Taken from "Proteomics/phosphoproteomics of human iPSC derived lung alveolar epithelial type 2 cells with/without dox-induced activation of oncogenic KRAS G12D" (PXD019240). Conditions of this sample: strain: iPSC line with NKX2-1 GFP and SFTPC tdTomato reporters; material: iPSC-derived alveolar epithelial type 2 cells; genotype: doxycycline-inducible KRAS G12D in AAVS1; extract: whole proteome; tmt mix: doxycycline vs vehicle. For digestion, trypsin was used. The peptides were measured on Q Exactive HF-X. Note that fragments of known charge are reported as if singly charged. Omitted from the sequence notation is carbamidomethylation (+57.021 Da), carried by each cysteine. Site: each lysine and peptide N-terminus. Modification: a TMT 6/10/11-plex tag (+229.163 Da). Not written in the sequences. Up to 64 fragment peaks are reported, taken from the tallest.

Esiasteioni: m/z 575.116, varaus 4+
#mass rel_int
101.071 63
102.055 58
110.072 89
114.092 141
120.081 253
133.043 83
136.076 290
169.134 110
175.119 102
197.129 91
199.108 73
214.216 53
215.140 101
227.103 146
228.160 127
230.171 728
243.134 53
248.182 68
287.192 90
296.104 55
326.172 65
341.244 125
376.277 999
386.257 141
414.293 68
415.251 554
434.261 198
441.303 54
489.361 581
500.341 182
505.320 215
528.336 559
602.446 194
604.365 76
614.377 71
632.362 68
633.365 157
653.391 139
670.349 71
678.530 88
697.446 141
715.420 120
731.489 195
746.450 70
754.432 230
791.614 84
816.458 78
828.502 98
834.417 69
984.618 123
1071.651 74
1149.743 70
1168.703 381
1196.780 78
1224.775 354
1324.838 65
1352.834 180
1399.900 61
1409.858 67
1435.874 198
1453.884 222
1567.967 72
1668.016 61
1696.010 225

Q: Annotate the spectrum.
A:
y1 376.277
y2 489.361
y3 602.446
y4 731.489
b1 287.192
b2 415.251
b3 528.336
b5 754.432
b7 1224.775
b8 1352.834
b9 1453.884
b11 1696.010
b9-H2O 1435.874
a3 500.341
a7 1196.780
a8 1324.838
a11 1668.016
int TL-H2O 197.129
int PE-CO 199.108
int TL 215.140
int PE 227.103
int EI 243.134
int PEIK 697.446
imm(Q) 101.071
imm(E) 102.055
tag ion 230.171

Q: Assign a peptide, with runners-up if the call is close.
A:
* GQIPEIKQTLEILK: firm, 99%

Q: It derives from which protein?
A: Prefoldin subunit 3 (VBP1, P61758), residues 76 to 89.

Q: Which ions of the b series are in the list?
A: b1, b2, b3, b5, b7, b8, b9 and b11.

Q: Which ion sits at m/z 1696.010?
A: Identity of m/z 1696.010: b11 - the first 11 residues (GQIPEIKQTLE), charge 1+.